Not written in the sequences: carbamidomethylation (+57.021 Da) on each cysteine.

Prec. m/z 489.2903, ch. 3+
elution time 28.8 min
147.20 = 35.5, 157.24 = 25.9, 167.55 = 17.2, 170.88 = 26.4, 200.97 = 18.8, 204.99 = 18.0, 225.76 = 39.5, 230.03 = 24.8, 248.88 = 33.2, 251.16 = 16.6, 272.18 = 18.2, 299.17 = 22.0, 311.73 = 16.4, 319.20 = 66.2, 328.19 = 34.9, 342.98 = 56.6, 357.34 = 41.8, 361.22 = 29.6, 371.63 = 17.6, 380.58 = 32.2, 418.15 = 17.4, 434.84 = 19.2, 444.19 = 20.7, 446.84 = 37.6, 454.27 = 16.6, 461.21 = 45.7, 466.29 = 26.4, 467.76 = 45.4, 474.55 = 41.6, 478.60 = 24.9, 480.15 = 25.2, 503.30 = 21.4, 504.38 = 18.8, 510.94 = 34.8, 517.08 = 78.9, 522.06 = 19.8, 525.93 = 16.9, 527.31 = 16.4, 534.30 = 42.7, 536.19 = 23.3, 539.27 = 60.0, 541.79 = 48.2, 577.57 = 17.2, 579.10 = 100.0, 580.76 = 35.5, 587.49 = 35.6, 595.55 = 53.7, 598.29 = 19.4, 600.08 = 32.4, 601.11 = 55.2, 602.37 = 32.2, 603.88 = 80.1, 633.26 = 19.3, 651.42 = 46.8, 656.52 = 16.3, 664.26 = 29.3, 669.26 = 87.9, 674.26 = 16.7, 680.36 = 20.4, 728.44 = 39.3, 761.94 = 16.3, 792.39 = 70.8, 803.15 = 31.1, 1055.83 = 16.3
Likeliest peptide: RIEKFGAFVGITK
P(correct): 99%
Modifications: none
Calculated mass: 1464.8453 Da
Cleavages seen: 8 of 12
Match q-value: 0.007
Source protein: Polyribonucleotide nucleotidyltransferase (pnp, A0A2T5IRH4)
Protein positions: 635-647
Precursor neutral mass: 1464.849 Da
Matched peaks: y1 = 147.20 | y3 = 361.22 | y4 = 418.15 | y5 = 517.08 | y6 = 664.26 | y8 = 792.39 | y10^2+ = 534.30 | b4 = 527.31 | b5 = 674.26 | y2-H2O = 230.03 | b8-H2O^2+ = 466.29

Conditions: The sample originates from Trichococcus patagoniensis. Recorded for this sample: strain: DSM 18806T; material: cells; treatment: growth at 0 °C; extract: French press lysate, in-gel tryptic digest; fraction: gel slice b. Enzyme used for proteolysis: trypsin. Fragment spectra were generated by CID and measured on LTQ Orbitrap. Expect fragment mass errors of up to 0.5 m/z.